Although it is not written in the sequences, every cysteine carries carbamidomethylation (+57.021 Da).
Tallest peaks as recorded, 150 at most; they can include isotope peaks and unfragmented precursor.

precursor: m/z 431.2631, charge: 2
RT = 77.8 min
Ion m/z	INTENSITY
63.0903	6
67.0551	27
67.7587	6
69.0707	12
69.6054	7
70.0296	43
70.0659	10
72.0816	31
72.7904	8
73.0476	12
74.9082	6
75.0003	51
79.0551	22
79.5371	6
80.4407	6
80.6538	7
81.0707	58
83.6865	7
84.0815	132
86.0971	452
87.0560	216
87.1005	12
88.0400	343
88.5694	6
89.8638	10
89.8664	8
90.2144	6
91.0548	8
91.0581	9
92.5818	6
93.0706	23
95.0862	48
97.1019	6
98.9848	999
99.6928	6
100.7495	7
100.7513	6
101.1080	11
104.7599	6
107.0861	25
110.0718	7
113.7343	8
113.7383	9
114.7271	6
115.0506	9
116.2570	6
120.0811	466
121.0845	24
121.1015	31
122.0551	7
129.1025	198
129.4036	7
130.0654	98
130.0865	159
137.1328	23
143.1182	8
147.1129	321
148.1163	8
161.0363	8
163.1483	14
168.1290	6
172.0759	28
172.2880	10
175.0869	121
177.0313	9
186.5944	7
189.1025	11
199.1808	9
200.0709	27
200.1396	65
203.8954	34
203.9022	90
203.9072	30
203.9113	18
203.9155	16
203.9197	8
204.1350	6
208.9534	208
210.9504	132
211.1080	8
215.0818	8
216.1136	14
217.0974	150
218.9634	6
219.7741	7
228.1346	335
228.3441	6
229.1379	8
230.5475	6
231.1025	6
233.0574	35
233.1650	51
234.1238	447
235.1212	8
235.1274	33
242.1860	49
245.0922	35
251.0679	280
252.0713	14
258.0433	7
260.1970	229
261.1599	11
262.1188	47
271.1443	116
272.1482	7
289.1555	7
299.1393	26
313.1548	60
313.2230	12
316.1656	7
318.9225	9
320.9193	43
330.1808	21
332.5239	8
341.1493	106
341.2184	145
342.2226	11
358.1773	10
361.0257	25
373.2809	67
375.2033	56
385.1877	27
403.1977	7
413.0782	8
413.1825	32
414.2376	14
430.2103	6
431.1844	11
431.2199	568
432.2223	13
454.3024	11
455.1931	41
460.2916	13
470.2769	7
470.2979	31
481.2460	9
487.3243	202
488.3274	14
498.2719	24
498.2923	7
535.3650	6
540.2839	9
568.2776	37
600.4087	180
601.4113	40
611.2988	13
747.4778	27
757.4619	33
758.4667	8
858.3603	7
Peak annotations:
147.11 y1 +K
260.20 y2 +L
373.28 y3 +I
487.32 y4 +N
600.41 y5 +L
747.48 y6 +F
262.12 b2 +NF
375.20 b3 +L
129.10 y1-H2O
130.09 y1-NH3
242.19 y2-H2O
470.30 y4-NH3
245.09 b2-NH3
358.18 b3-NH3
87.06 a1
234.12 a2
341.22 int LNI
454.30 int LNIL
84.08 immonium K-NH3
86.10 immonium L/I
101.11 immonium K
120.08 immonium F
87.10 immonium L/I M+1
121.08 immonium F M+1
148.12 y1 M+1
235.13 a2 M+1
342.22 int LNI M+1
488.33 y4 M+1
601.41 y5 M+1
Plausible peptides:
  NFLNILK - secure
PTMs: none
Monoisotopic mass: 860.5120 Da
Matched intensity: 41%
Bonds covered: 6 of 6
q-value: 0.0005
Precursor neutral mass: 860.512 Da
Order taken from the database: none

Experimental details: The digestion used trypsin. MS/MS acquired on Q Exactive.